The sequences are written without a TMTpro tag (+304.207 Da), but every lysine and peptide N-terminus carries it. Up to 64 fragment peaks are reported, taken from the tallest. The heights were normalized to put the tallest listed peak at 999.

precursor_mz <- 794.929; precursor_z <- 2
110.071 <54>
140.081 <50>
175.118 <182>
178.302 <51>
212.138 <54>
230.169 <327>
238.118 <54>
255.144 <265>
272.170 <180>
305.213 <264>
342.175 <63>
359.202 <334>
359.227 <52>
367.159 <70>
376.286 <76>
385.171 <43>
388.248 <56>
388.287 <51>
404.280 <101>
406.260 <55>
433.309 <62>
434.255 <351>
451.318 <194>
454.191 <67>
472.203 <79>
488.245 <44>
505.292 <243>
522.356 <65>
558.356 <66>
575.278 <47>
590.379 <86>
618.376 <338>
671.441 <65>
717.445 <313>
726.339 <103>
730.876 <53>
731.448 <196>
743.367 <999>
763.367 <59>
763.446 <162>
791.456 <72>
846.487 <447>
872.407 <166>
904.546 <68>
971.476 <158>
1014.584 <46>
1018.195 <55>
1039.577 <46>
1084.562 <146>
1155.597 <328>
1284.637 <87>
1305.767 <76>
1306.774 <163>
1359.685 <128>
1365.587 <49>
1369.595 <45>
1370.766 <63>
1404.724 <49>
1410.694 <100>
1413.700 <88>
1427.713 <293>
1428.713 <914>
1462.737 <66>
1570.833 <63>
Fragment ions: 743.367 (y7); 846.487 (b5); 434.255 (b1); 618.376 (b3); 359.202 (y3); 1155.597 (y11); 717.445 (b4); 255.144 (y2-NH3); 305.213 (cleaved tag); 505.292 (b2); 175.118 (y1); 272.170 (y2); 872.407 (y8); 971.476 (y9); 1084.562 (y10); 726.339 (y7-NH3); 590.379 (a3); 472.203 (internal-PASES); 342.175 (y3-NH3); 406.260 (a1); 575.278 (y5); 1014.584 (b7); 488.245 (y4); 385.171 (internal-EPAS)
Suggested sequence: EALVEPASESPR, probability 99%
Modified residues: only the fixed ones
Calculated mass: 1587.8429 Da
Matched intensity: 54%
Bonds covered: 10 of 11
Source protein: Na(+)/H(+) exchange regulatory cofactor NHE-RF1 (Nherf1, P70441)
Position in protein: 266-277
Observed mass: 1587.843 Da
Order taken from the database: P6-A7

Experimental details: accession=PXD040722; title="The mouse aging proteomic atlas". Sample organism: Mus musculus. Recorded for this sample: strain: C57BL/6J; genotype: wild type; mixed in run: ages 6, 15, 24 and 30 months. Proteolysis: trypsin. Instrument used: Orbitrap Fusion Lumos.